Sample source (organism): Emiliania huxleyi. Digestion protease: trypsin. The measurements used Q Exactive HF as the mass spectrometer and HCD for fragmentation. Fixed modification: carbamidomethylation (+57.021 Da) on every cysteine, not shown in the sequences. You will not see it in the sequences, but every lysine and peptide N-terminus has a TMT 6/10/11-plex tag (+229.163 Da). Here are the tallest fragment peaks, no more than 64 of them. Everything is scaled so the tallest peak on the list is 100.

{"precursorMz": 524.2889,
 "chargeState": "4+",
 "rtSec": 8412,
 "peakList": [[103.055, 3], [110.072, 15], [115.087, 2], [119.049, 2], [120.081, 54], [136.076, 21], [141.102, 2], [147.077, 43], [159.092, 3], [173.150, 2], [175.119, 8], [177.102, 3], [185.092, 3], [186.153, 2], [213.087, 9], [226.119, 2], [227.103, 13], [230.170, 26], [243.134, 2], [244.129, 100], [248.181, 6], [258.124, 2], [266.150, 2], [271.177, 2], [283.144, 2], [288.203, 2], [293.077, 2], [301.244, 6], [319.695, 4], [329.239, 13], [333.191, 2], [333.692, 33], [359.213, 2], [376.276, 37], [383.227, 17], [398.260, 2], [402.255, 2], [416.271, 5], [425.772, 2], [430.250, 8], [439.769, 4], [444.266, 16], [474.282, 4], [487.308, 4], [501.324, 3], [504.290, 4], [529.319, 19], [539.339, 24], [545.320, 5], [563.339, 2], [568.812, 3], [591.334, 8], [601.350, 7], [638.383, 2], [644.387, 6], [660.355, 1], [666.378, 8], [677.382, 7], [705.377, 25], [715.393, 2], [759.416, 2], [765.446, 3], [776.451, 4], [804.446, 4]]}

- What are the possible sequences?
  EAVHVIEETNGFYK, 99%

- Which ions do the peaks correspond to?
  {"H immonium": 110.072, "F immonium": 120.081, "Y immonium": 136.076, "intact tag": 230.170, "int(IE)": 243.134, "b4^2+": 333.692, "b1": 359.213, "y1": 376.276, "b5^2+": 383.227, "a2": 402.255, "b2": 430.250, "b6^2+": 439.769, "a3": 501.324, "b7^2+": 504.290, "b3": 529.319, "y2": 539.339, "b8^2+": 568.812, "a4": 638.383, "b4": 666.378, "b5": 765.446}

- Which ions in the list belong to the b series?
  b1, b2, b3, b4, b5, b6, b7 and b8.

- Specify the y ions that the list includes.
  y1 and y2.